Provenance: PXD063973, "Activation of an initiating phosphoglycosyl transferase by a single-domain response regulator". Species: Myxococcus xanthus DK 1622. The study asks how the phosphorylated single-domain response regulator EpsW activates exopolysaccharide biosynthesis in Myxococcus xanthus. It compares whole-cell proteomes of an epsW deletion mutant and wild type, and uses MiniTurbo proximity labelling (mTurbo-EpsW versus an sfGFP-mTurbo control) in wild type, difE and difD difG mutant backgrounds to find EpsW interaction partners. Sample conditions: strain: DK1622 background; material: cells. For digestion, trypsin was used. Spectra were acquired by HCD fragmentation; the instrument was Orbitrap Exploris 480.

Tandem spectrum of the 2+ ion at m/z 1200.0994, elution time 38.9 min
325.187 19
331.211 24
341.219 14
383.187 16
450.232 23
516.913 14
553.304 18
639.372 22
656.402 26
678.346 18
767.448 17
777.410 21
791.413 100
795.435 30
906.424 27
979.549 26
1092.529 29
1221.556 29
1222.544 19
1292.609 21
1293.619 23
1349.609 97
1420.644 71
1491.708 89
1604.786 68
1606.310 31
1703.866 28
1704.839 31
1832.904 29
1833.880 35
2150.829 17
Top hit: ELGPAVEVLAAGAEWDPEAYGVR
ID confidence: 99%
Chemical formula: C108H163N27O35
Calculated monoisotopic mass: 2398.1805 Da
Bond coverage: 12 of 22
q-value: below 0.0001
Order not fixed by the main ion series: E1-V6, P17-Y20, G21-R23
Labelled peaks:
325.187 19 ?
331.211 24 y(3)+
341.219 14 ?
383.187 16 ?
450.232 23 b(5)-H2O+
516.913 14 ?
553.304 18 ?
639.372 22 ?
656.402 26 ?
678.346 18 b(7)-H2O+
767.448 17 ?
777.410 21 b(8)-H2O+
791.413 100 y(7)+
795.435 30 b(8)+
906.424 27 y(8)+
979.549 26 b(10)+
1092.529 29 y(9)+
1221.556 29 y(10)+
1222.544 19 ?
1292.609 21 y(11)+
1293.619 23 y(11)+ M+1
1349.609 97 y(12)+
1420.644 71 y(13)+
1491.708 89 y(14)+
1604.786 68 y(15)+
1606.310 31 ?
1703.866 28 y(16)+
1704.839 31 ?
1832.904 29 y(17)+
1833.880 35 ?
2150.829 17 ?